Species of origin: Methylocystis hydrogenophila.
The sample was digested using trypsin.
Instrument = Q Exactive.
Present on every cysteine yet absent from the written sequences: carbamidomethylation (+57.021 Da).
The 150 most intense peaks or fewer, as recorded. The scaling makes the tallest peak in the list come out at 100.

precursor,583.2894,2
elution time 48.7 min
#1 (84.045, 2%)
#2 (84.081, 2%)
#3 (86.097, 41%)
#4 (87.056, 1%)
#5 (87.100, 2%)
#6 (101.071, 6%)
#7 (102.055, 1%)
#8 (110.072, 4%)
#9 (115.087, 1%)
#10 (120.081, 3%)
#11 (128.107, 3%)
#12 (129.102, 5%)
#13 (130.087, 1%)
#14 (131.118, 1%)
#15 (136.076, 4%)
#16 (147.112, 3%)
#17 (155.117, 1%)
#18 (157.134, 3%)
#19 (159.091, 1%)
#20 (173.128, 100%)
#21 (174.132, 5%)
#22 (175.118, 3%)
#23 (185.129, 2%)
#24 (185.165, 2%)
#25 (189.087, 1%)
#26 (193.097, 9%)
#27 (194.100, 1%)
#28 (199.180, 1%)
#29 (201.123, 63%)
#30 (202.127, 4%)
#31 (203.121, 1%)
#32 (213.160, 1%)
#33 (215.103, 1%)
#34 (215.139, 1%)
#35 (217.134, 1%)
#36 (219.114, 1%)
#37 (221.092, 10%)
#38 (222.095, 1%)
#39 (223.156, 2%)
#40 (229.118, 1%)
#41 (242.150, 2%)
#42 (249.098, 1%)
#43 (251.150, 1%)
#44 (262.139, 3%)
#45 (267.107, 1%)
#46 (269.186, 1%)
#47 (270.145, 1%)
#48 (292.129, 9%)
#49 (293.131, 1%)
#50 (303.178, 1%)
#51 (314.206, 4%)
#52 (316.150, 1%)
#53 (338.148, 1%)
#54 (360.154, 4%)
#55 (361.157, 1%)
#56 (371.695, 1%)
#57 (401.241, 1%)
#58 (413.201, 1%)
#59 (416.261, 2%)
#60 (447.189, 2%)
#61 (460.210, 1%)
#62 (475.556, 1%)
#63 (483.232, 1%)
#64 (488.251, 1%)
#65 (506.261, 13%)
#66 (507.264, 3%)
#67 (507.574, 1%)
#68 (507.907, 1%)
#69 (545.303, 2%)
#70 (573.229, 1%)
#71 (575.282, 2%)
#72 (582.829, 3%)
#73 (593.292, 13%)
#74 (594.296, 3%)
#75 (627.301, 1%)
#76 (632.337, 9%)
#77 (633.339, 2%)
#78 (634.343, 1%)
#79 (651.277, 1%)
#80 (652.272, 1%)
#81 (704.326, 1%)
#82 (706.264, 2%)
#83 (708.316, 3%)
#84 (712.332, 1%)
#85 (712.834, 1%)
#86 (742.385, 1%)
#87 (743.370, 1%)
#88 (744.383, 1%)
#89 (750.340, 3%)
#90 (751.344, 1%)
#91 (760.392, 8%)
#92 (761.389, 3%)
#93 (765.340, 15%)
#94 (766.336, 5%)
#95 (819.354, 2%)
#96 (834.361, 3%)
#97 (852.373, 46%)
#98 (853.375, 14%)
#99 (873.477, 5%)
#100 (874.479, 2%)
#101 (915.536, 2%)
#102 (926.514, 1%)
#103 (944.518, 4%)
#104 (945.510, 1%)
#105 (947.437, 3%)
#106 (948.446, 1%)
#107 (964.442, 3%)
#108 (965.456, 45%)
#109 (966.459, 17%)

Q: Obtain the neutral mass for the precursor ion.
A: Subtract 1.00728 from the m/z and multiply the result by 2: 1164.564 Da.

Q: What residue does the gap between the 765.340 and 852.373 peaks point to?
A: The spacing of 87.033 matches serine (S), whose residue mass is 87.032.

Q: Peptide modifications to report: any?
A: No modification to report.

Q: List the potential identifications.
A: TVISGDSPFDK
Confidence: 99%
Runners-up: none in contention

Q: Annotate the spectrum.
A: 84.081 immonium K-NH3, 86.097 immonium L/I, 87.100 immonium L/I 13C, 120.081 immonium F, 129.102 y1-H2O, 130.087 y1-NH3, 147.112 y1, 173.128 a2, 174.132 a2 13C, 185.165 int. VI-CO, 201.123 b2, 202.127 b2 13C, 213.160 int. VI, 262.139 y2, 314.206 b3, 360.154 int. PFD, 361.157 int. PFD 13C, 401.241 b4, 447.189 int. DSPF, 483.232 y9(2+), 488.251 y4-H2O, 506.261 y4, 507.264 y4 13C, 575.282 y5-H2O, 593.292 y5, 594.296 y5 13C, 708.316 y6, 765.340 y7, 834.361 y8-H2O, 852.373 y8, 853.375 y8 13C, 947.437 y9-H2O, 948.446 y9-H2O 13C, 965.456 y9, 966.459 y9 13C
Looks chimeric with: GYALQSELQR (2+, m/z 582.80): 175.118 y1, 221.092 b2, 292.129 b3, 303.178 y2, 416.261 y3, 545.303 y4, 632.337 y5, 760.392 y6, 873.477 y7, 944.518 y8